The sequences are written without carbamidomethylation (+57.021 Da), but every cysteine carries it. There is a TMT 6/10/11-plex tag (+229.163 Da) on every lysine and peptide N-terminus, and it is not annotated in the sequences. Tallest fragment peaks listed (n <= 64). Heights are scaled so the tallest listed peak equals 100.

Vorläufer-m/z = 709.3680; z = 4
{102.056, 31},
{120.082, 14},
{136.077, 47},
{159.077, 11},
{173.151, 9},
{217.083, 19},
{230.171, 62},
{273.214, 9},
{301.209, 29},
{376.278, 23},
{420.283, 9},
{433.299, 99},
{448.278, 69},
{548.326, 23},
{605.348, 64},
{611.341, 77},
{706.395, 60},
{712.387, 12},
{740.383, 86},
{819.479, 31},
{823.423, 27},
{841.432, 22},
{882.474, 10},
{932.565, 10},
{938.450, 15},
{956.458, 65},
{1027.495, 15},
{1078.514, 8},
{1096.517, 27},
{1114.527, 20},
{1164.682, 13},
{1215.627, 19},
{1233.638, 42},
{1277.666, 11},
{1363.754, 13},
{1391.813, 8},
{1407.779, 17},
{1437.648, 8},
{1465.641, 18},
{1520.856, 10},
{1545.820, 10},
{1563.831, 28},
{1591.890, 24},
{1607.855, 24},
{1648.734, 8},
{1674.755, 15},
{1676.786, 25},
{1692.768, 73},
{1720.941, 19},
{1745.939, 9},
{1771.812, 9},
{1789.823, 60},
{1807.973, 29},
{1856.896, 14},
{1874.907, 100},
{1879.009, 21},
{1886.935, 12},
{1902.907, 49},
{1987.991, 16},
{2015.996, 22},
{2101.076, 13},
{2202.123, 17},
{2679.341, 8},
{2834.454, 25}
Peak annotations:
ion	m/z
y1 +K	376.278
y2 +G	433.299
y3 +D	548.326
y4 +G	605.348
y5 +T	706.395
y6 +L	819.479
y7 +I	932.565
y13	1607.855
y14 +L	1720.941
y15 +S	1807.973
y16 +A	1879.009
b1 +A	301.209
b2 +F	448.278
b3 +Y	611.341
b4 +E	740.383
b5 +T	841.432
b6 +D	956.458
b7 +A	1027.495
b8 +S	1114.527
b11 +LAE[Cation:Ca]	1465.641
b13 +IN	1692.768
b14 +P	1789.823
b15 +L	1902.907
b16 +I	2015.996
b5-18	823.423
b6-18	938.450
b8-18	1096.517
b13-18	1674.755
b14-18	1771.812
a1	273.214
a2	420.283
a4	712.387
a11	1437.648
a15	1874.907
a16	1987.991
parent	2834.454
internal AS	159.077
internal TD	217.083
immonium E	102.056
immonium F	120.082
immonium Y	136.077
intact tag	230.171
Leading candidate: AFYETDASLAEINPLILTGDGK, carrying a calcium ion in place of two protons (+37.947 Da) at an undetermined site
Certainty: probable
From protein: Succinate--CoA ligase [ADP-forming] subunit beta (sucC, Q0KE75)
Location: 187-208
Species: Cupriavidus necator
Precursor neutral mass: 2833.443 Da

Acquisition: Sample source (organism): Cupriavidus necator H16. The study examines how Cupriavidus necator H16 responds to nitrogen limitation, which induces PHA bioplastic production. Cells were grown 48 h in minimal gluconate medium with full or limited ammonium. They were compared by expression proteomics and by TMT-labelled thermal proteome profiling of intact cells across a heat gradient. Conditions of this sample: strain: H16; material: cells. Proteins were proteolysed with trypsin. Instrument = Q Exactive. Fragment peaks have been charge-reduced to 1+ wherever their charge could be determined.